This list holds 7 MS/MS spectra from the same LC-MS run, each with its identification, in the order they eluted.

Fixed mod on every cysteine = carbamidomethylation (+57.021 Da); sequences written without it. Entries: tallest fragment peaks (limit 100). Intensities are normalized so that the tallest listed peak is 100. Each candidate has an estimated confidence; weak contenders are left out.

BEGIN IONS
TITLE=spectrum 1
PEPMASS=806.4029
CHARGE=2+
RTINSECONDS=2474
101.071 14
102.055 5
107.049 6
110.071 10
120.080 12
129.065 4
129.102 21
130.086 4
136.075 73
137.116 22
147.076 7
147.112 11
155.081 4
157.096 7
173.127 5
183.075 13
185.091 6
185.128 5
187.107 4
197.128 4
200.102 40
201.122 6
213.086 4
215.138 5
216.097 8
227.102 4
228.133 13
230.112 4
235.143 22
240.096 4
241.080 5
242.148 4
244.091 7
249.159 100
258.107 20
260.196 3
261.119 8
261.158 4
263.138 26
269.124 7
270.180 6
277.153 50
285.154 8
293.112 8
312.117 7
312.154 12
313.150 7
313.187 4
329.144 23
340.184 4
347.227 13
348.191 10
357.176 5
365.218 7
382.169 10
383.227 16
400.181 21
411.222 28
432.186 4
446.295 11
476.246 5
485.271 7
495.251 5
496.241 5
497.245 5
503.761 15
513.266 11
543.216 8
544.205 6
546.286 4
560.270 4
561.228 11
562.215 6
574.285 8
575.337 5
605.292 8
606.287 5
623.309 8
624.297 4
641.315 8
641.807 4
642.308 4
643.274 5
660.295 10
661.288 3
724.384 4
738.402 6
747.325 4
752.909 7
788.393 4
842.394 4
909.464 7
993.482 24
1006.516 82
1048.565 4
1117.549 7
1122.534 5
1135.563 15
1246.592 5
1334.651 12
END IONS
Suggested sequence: YIAQEPGNYEVSIK isolated at M+1
Estimated confidence: very likely, 90%
Cleavages seen: 11 of 13 | Species: Homo sapiens
Peak assignments:
101.07: imm. Q
102.06: imm. E
129.10: y1-H2O+
130.09: y1-NH3+
136.08: imm. Y
147.11: y1+
155.08: int PG
173.13: int SI-CO
185.13: int IA
187.11: int VS
200.10: int AQ
201.12: int SI
227.10: int EP
230.11: int QE-CO
240.10: int QE-H2O
249.16: a2+
258.11: int QE
260.20: y2+
269.12: int PGN
277.15: b2+
293.11: int YE
313.19: int IAQ
329.14: int AQE
347.23: y3+
348.19: b3+
432.19: int PGNY
446.30: y4+
476.25: b4+
495.25: y9-NH3++
503.76: y9++
561.23: int PGNYE
575.34: y5+
605.29: b5+
623.31: y11-H2O++
660.30: int PGNYEV
738.40: y6+
909.46: y8+
1006.52: y9+
1117.55: y10-H2O+
1135.56: y10+
1334.65: y12+

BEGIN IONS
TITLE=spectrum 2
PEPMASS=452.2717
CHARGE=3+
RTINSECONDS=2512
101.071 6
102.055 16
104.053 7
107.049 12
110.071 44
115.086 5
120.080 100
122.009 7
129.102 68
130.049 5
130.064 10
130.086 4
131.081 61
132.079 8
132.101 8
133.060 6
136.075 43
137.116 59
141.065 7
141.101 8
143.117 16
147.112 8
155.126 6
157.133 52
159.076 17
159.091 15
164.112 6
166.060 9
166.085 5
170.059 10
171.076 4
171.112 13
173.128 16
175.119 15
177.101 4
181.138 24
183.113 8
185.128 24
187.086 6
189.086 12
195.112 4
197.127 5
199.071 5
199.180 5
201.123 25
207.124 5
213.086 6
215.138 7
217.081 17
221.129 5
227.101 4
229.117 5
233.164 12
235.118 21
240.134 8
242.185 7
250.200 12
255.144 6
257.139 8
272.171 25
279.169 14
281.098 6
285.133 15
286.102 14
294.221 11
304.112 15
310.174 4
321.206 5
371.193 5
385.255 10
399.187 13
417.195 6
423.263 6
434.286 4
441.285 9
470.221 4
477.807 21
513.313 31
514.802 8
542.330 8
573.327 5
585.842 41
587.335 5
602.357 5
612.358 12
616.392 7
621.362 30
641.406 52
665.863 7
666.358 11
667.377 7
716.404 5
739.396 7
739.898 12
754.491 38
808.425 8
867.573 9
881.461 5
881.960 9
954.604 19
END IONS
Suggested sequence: LASESLIKQIPR
Estimated confidence: near certain, 99%
Cleavages seen: 10 of 11 | Species: Homo sapiens
Peak assignments:
101.07: imm. Q
102.06: imm. E
157.13: a2+
175.12: y1+
185.13: b2+
255.14: y2-NH3+
272.17: y2+
286.10: int SES-H2O
304.11: int SES
321.21: y5++
385.26: y3+
417.20: int SESL
470.22: b5-H2O+
477.81: y8++
513.31: y4+
585.84: y10++
612.36: y11-H2O++
621.36: y11++
641.41: y5+
754.49: y6+
867.57: y7+
954.60: y8+

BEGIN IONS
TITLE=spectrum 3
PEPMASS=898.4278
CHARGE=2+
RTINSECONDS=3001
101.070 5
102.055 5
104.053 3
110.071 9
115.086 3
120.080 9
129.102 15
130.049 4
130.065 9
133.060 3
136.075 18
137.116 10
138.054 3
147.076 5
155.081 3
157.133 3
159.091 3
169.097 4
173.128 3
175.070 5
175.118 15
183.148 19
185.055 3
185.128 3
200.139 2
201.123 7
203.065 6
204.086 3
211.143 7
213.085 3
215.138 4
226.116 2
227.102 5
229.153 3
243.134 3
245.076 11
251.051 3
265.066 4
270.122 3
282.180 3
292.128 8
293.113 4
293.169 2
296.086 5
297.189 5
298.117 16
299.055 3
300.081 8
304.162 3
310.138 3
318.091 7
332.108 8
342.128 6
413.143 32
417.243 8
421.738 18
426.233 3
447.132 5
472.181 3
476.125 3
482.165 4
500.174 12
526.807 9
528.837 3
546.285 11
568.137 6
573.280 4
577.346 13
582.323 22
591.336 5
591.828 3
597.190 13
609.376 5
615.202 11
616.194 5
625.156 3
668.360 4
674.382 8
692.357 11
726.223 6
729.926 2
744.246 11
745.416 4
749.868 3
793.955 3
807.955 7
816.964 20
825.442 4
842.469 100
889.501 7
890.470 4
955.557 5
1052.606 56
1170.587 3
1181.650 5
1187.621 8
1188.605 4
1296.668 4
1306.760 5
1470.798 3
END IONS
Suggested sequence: (-17.03)-QWDSDEPIPAKELER
Estimated confidence: near certain, 99%
Cleavages seen: 13 of 14 | Species: Homo sapiens
Peak assignments:
101.07: imm. Q
102.06: imm. E
159.09: imm. W
169.10: int PA
175.07: int DS-CO
175.12: y1+
183.15: int PI-CO
185.06: int DS-H2O
200.14: int AK
203.07: int DS
211.14: int PI
215.14: int EL-CO
227.10: int EP
243.13: int EL
245.08: int DE
270.12: a2+
282.18: int IPA
297.19: int PAK
298.12: b2+
300.08: int DSD-H2O
304.16: y2+
318.09: int DSD
332.11: int SDE
342.13: int DEP
413.14: b3+
417.24: y3+
421.74: y7++
426.23: int PAKE
447.13: int DSDE
472.18: a4+
482.17: b4-H2O+
500.17: b4+
526.81: y9++
546.29: y4+
582.32: y10-H2O++
597.19: b5-H2O+
615.20: b5+
668.36: int PAKELE
674.38: y5+
692.36: y12++
744.25: b6+
745.42: y6+
749.87: y13++
825.44: y7-NH3+
842.47: y7+
955.56: y8+
1052.61: y9+
1181.65: y10+
1296.67: y11+

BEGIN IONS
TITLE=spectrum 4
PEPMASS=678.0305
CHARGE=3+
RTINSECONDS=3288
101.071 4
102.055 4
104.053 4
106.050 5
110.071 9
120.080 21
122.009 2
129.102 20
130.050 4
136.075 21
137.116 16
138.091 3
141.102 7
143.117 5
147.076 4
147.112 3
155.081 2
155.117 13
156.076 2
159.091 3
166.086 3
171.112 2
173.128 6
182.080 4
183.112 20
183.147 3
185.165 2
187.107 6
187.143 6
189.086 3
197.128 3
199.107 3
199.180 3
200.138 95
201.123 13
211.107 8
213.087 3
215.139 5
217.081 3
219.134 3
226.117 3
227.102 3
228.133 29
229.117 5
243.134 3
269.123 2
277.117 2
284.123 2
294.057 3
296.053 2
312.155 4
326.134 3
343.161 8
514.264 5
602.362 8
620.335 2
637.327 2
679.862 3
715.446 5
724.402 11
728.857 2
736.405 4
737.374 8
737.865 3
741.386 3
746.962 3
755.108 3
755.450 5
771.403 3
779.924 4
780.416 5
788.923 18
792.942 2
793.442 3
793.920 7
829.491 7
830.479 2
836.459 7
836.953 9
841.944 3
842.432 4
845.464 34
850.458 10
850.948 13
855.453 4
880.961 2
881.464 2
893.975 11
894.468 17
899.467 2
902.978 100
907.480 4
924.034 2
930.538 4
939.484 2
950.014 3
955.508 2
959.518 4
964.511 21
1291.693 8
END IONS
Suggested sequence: NLDIERPTYTNLNRLIS
Estimated confidence: near certain, 99%
Cleavages seen: 13 of 16
Peak assignments:
102.06: imm. E
106.05: y1+
136.08: imm. Y
171.11: int PT-CO
199.11: int PT
200.14: a2+
201.12: y2-H2O+
211.11: b2-NH3+
215.14: int IE-CO
219.13: y2+
228.13: b2+
229.12: int LD
243.13: int IE
326.13: b3-NH3+
343.16: b3+
514.26: int DIER
602.36: y5+
715.45: y6+
724.40: y12++
741.39: b6+
779.92: y13-H2O++
780.42: y13-NH3++
788.92: y13++
829.49: y7+
836.46: y14-H2O++
836.95: y14-NH3++
842.43: b14-NH3++
845.46: y14++
893.98: y15-H2O++
894.47: y15-NH3++
902.98: y15++
907.48: b15++
930.54: y8+
939.48: b8+
955.51: b16-NH3++
959.52: y16++
1291.69: y11+

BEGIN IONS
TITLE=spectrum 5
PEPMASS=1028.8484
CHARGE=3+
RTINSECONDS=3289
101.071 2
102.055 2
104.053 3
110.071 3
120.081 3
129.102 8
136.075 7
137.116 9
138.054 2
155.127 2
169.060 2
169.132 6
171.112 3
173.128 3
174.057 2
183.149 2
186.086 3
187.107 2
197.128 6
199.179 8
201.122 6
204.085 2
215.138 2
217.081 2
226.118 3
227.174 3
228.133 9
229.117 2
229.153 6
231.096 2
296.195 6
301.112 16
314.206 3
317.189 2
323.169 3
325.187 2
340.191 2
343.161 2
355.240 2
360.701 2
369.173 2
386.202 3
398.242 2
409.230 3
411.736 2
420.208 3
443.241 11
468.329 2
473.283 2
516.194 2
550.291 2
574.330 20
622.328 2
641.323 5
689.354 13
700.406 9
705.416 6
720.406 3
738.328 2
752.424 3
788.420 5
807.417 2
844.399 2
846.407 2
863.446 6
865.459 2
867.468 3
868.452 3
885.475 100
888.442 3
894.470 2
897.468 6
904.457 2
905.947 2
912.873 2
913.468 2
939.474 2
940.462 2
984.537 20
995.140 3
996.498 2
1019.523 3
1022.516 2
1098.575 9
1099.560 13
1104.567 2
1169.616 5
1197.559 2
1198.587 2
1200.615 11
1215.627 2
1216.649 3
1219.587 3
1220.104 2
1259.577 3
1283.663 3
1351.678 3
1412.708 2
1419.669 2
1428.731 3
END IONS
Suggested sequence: GQDINLNSPNKGLLSDSMTDVPVDTGVAAR
Estimated confidence: very likely, 90%
Cleavages seen: 13 of 29 | Species: Homo sapiens
Peak assignments:
101.07: imm. Q
104.05: imm. M
169.06: b2-NH3+
169.13: int VP-CO
171.11: int GL
173.13: int LS-CO
186.09: b2+
197.13: int VP
199.18: int LL-CO
201.12: int LS
217.08: int TD
227.17: int LL
228.13: int IN
229.12: int DI
296.20: int VPV
301.11: b3+
314.21: int LLS
317.19: y3+
343.16: int DIN
386.20: y8-NH3++
443.24: y9++
473.28: y5+
550.29: y11++
574.33: y6+
641.32: b6+
689.35: y7+
738.33: b7-NH3+
788.42: y8+
867.47: y9-H2O+
868.45: y9-NH3+
885.48: y9+
984.54: y10+
1099.56: y11+
1198.59: b23++
1200.62: y12+
1351.68: b13+

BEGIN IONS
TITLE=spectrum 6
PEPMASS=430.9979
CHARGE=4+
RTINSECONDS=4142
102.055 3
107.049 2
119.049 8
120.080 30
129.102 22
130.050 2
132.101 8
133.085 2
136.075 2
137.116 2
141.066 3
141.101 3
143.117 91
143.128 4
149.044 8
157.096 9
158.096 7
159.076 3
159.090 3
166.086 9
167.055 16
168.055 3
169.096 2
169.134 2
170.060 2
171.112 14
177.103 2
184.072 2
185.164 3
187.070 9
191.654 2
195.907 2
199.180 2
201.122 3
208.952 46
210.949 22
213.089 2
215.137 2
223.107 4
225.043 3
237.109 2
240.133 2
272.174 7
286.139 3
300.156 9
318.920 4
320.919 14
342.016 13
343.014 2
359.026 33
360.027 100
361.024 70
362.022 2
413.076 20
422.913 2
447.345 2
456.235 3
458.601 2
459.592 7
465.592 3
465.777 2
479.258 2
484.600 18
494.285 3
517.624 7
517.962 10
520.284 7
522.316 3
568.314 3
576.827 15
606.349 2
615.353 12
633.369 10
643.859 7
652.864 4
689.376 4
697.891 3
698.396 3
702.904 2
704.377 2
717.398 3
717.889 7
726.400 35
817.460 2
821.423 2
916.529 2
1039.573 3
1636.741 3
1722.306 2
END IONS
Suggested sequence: GLVGEIIKRFEQKGF
Estimated confidence: near certain, 99%
Cleavages seen: 10 of 14
Peak assignments:
102.06: imm. E
120.08: imm. F
143.12: a2+
166.09: y1+
171.11: b2+
223.11: y2+
240.13: y4++
286.14: int VGE
300.16: int GEI
456.24: y7++
465.59: y11+++
479.26: y4+
484.60: y12+++
517.62: y13+++
517.96: y13+++ isotope
520.28: y8++
568.31: y9-NH3++
576.83: y9++
633.37: y10++
689.38: y11-NH3++
697.89: y11++
698.40: y11++ isotope
717.40: y12-H2O++
717.89: y12-NH3++
726.40: y12++
1039.57: y8+

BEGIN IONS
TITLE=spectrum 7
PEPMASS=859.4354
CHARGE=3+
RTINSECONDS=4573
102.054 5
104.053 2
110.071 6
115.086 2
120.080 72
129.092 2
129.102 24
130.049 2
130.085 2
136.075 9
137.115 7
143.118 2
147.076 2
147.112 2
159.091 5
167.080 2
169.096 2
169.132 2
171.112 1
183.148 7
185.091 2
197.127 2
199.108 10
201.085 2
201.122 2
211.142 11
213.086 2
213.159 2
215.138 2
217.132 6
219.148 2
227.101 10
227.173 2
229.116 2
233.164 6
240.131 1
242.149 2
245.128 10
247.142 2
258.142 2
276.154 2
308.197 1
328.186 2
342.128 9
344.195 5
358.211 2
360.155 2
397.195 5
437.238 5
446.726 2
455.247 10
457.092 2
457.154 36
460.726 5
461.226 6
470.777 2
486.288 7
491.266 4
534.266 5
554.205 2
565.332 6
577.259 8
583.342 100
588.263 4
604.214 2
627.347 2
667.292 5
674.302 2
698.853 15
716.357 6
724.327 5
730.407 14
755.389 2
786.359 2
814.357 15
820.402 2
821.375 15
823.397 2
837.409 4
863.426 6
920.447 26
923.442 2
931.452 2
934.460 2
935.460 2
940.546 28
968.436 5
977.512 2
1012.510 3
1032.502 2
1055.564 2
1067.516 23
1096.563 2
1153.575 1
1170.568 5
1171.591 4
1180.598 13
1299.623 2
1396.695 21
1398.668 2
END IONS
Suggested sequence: GFKEDPFVFIPEDDPLFPPIEK
Estimated confidence: near certain, 99%
Cleavages seen: 14 of 21 | Species: Homo sapiens
Peak assignments:
102.05: imm. E
120.08: imm. F
129.10: y1-H2O+
130.09: y1-NH3+
147.11: y1+
183.15: int IP-CO
185.09: int DP-CO
199.11: int PE-CO
211.14: int IP
213.09: int DP
217.13: int PF-CO
219.15: int FV-CO
227.10: int PE
245.13: int PF
247.14: int FV
258.14: y2-H2O+
276.15: y2+
308.20: int PPI
342.13: int EDP
344.20: int PFV
358.21: int FIP
360.16: int DPF
437.24: int PPIE
457.15: int PEDD
460.73: b8++
470.78: y8++
486.29: y4+
491.27: int PFVF
534.27: b9++
554.21: int PEDDP
565.33: y5-H2O+
577.26: b5+
583.34: y5+
667.29: int PEDDPL
674.30: b6+
698.85: y12++
730.41: y6+
755.39: y13++
820.40: y14-NH3++
821.38: b7+
920.45: b8+
940.55: y8+
1055.56: y9+
1067.52: b9+
1153.58: y10-NH3+
1180.60: b10+
1299.62: y11+
1396.70: y12+

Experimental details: Sample species: Homo sapiens. Which fragmentation method? HCD.